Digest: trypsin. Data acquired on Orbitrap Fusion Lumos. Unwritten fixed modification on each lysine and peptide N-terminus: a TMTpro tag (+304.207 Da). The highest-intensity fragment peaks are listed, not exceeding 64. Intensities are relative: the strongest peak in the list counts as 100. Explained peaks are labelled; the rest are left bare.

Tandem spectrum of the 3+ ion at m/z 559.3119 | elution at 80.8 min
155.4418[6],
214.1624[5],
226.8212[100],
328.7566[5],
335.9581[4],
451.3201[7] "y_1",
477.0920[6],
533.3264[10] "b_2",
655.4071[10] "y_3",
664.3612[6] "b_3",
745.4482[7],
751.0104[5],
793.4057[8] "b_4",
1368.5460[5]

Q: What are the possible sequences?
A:
1) DIMEEVGFK (prob. 99%)

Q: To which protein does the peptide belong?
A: Methyltransferase (Bd0975, Q6MP88), residues 232 to 240.

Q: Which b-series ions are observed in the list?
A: b2, b3 and b4.

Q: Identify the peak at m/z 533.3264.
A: The ion b_2 accounts for m/z 533.3264: the first 2 residues (DI), charge 1+.

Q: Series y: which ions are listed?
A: y1 and y3.